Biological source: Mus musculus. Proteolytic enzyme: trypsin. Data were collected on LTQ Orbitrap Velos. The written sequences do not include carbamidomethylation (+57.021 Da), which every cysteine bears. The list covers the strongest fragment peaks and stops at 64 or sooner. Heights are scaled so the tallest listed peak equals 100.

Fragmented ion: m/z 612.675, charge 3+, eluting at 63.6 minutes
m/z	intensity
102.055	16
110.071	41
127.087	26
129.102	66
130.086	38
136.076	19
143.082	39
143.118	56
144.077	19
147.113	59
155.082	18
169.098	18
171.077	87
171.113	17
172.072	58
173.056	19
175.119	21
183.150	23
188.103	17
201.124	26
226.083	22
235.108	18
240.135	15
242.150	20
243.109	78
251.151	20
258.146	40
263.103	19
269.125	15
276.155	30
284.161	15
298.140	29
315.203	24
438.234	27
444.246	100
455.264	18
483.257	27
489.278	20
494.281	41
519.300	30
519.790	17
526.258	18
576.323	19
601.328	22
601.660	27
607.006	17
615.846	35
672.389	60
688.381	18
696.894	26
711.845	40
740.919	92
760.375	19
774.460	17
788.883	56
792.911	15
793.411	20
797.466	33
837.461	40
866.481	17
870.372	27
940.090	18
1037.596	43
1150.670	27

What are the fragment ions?
147.113 -> y1; 276.155 -> y2; 444.246 -> y4; 615.846 -> y10^2; 672.389 -> y11^2; 740.919 -> y12^2; 797.466 -> y13^2; 172.072 -> b2; 243.109 -> b3; 576.323 -> b10^2; 696.894 -> b12^2; 129.102 -> y1-18; 130.086 -> y1-17; 258.146 -> y2-18; 226.083 -> b3-17; 688.381 -> b12-17^2; 144.077 -> a2; 607.006 -> parent-17^3; 242.150 -> internal GAI; 298.140 -> internal PAE; 102.055 -> immonium E; 110.071 -> immonium H

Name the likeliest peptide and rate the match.
1) NGAIHIFREIIQPAEK (prob. 99%)

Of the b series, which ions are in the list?
b2, b3, b10 and b12.

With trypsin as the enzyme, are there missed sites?
The sequence shows 1: after R8.

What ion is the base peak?
What appears at m/z 444.246 is y4, namely the last 4 residues (PAEK), charge 1+.

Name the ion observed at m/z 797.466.
At m/z 797.466: y13^2, corresponding to the last 13 residues (IHIFREIIQPAEK), charge 2+.